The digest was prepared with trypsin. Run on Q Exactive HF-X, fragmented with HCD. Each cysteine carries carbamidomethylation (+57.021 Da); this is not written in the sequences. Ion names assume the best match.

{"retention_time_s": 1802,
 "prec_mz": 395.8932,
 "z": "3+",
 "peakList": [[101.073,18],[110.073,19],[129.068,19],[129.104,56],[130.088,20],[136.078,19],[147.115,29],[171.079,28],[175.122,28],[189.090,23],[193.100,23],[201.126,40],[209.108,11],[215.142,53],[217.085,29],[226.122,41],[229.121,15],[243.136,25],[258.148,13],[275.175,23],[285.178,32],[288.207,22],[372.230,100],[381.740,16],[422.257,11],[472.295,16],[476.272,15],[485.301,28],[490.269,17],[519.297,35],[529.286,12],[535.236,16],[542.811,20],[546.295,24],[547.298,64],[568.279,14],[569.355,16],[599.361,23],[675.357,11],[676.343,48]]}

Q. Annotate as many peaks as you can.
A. 147.115: y1 +K, 275.175: y2 +Q, 372.230: y3 +P, 485.301: y8^2+, 542.811: y9^2+ +D, 217.085: b2 +TD, 129.104: y1-H2O, 130.088: y1-NH3, 258.148: y2-NH3, 189.090: a2, 101.073: Q immonium

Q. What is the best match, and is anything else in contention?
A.
1) TDLENKIPQK, 98%

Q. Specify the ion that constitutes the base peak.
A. m/z 372.230 corresponds to y3, i.e. the last 3 residues (PQK), charge 1+.

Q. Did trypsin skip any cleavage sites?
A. The missed-cleavage count is 1, with no cut after K6.

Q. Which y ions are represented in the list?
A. y1, y2, y3, y8 and y9.

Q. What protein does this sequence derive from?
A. Universal stress protein (RAK27_16400, A0AAW9JTQ2, Carnobacterium maltaromaticum), residues 145 to 154.